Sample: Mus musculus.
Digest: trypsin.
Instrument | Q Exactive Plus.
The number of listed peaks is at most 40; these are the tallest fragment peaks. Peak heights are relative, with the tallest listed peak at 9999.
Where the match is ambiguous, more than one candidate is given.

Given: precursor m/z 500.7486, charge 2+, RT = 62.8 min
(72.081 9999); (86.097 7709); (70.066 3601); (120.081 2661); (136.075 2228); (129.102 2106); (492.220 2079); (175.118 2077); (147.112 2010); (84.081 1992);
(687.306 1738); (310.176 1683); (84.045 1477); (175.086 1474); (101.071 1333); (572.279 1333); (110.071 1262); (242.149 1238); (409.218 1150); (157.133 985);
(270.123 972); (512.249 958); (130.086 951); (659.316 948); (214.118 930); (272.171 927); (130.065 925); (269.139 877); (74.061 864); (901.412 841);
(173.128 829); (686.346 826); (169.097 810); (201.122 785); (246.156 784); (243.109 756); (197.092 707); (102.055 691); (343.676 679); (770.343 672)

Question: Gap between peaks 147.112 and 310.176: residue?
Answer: The residue matching the gap of 163.064 is tyrosine (Y), residue mass 163.063.

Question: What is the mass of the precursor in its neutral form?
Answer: 999.483 Da, obtained as 2 × (m/z − 1.00728).

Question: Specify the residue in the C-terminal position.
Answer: That is lysine (K).

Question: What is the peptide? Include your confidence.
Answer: VNQFW[Oxidation]YK
ID confidence: probable
Also possible: none found

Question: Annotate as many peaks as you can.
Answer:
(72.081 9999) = imm. V; (86.097 7709) = ?; (70.066 3601) = ?; (120.081 2661) = imm. F; (136.075 2228) = imm. Y; (129.102 2106) = y1-H2O; (492.220 2079) = ?; (175.118 2077) = ?; (147.112 2010) = y1; (84.081 1992) = imm. K-NH3;
(687.306 1738) = ?; (310.176 1683) = y2; (84.045 1477) = imm. Q-NH3; (175.086 1474) = ?; (101.071 1333) = imm. Q; (572.279 1333) = ?; (110.071 1262) = ?; (242.149 1238) = ?; (409.218 1150) = ?; (157.133 985) = ?;
(270.123 972) = ?; (512.249 958) = y3; (130.086 951) = y1-NH3; (659.316 948) = y4; (214.118 930) = b2; (272.171 927) = ?; (130.065 925) = ?; (269.139 877) = ?; (74.061 864) = ?; (901.412 841) = y6;
(173.128 829) = ?; (686.346 826) = ?; (169.097 810) = ?; (201.122 785) = ?; (246.156 784) = ?; (243.109 756) = ?; (197.092 707) = b2-NH3; (102.055 691) = ?; (343.676 679) = ?; (770.343 672) = y5-NH3

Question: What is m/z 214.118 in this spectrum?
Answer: m/z 214.118 is b2: the first 2 residues (VN), charge 1+.

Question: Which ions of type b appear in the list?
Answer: b2.

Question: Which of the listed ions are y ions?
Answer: y1, y2, y3, y4 and y6.

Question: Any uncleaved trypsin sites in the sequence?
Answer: Zero missed sites.